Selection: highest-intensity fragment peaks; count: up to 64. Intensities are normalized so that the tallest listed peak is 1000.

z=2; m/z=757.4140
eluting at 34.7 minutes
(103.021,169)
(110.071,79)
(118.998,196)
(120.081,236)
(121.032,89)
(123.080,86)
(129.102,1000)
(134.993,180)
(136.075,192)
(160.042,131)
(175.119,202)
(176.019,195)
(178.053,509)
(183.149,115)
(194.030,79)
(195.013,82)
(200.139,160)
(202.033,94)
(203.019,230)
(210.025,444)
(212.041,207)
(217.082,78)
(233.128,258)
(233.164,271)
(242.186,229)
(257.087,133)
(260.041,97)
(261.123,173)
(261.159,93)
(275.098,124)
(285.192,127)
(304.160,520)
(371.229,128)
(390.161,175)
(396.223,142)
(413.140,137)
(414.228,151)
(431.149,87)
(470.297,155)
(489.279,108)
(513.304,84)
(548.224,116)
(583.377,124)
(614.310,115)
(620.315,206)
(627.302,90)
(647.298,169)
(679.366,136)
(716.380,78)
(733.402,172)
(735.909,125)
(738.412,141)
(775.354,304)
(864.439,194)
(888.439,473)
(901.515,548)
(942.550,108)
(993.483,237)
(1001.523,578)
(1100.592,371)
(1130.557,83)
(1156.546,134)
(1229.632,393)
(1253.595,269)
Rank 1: [Carbamyl]-LKEVLLQVEDER (0.80); else anything else (0.20)
Measured neutral mass: 1512.813 Da
Fragment matches: {"y1": 175.12, "y2": 304.16, "y4": 548.22, "y5": 647.30, "y6": 775.35, "y7": 888.44, "y8": 1001.52, "y9": 1100.59, "y10": 1229.63, "y11++": 679.37, "b2": 285.19, "b4": 513.30, "b3-H2O": 396.22, "a1": 129.10, "int(KEVL)": 470.30}

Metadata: Sample species: Mus musculus. Recorded for this sample: strain: C57BL/6; material: testis lysate; treatment: anti-TSSK2 immunoprecipitation; extract: co-immunoprecipitation on Protein G beads. enzyme=trypsin. Instrument: Q Exactive HF; fragmentation: HCD.